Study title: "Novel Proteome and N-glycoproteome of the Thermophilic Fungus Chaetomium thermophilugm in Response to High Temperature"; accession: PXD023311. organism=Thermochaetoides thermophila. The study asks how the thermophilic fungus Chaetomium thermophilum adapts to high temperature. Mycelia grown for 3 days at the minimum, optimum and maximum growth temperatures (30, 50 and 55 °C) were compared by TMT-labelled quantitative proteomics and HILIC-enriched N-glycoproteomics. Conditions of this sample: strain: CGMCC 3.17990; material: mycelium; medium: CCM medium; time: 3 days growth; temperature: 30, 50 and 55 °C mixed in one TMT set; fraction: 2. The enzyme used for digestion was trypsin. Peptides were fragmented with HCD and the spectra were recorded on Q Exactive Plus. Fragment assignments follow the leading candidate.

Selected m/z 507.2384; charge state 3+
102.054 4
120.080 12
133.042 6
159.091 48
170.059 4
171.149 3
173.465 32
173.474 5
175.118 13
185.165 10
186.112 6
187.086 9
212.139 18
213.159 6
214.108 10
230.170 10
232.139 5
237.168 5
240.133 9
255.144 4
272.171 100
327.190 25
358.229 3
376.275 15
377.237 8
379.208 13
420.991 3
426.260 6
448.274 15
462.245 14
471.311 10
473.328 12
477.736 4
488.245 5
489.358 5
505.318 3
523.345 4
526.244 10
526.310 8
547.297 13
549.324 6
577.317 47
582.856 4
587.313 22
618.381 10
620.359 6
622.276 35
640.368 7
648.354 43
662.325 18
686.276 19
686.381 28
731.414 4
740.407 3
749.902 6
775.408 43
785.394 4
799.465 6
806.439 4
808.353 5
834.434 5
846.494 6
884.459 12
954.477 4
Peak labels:
175.118 y1
232.139 y2
379.208 y3
526.244 y4
686.276 y5
377.237 b1
448.274 b2
577.317 b3
648.354 b4
834.434 b5
462.245 y4-CH4SO
622.276 y5-CH4SO
808.353 y6-CH4SO
549.324 a3
620.359 a4
806.439 a5
102.054 imm. E
120.080 imm. F
133.042 imm. C(cam)
159.091 imm. W
230.170 cleaved tag
Candidate sequences:
1. [TMT6plex]-FAEAWC[Carbamidomethyl]M[Oxidation]FGR	0.99
Modified residues: a TMT 6/10/11-plex tag on the N-terminus, carbamidomethylation on C6 and oxidation on M7
Calculated mass: 1518.6951 Da
Explained intensity: 39%
Source protein: proline--tRNA ligase (CTHT_0036140, G0S7A3)
Protein positions: 535-544
Observed mass: 1518.693 Da
Stretches of unproven order: none